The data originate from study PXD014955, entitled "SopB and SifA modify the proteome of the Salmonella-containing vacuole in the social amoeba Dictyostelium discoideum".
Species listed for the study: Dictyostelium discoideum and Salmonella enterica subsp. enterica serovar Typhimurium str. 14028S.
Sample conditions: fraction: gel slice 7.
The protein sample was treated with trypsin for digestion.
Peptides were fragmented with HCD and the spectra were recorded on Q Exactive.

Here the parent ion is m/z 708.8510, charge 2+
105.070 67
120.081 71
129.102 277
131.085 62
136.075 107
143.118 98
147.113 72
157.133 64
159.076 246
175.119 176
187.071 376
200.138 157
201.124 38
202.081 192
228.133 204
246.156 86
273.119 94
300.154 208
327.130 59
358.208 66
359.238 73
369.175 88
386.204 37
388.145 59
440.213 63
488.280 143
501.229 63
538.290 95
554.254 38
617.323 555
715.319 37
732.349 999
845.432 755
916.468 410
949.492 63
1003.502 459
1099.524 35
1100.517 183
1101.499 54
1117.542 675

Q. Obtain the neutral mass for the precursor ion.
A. That works out to 1415.687 Da: (m/z − 1.00728) × 2.

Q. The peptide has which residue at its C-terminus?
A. R, arginine.

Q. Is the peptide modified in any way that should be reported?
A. No, nothing to report.

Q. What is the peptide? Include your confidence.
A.
* DAINSALDEELAR	99%

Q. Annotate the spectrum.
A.
159.076: a2
175.119: y1
187.071: b2
200.138: internal-IN-CO
202.081: internal-NS
228.133: internal-IN
246.156: y2
273.119: internal-NSA
300.154: b3
359.238: y3
386.204: internal-AINS
488.280: y4
501.229: b5
554.254: b6-H2O
617.323: y5
715.319: y6-NH3
732.349: y6
845.432: y7
916.468: y8
1003.502: y9
1099.524: y10-H2O
1100.517: y10-NH3
1117.542: y10

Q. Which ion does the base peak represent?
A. The m/z 732.349 peak is y6, meaning the last 6 residues (DEELAR), charge 1+.

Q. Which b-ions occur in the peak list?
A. b2, b3 and b5.

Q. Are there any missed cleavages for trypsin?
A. Count: 0.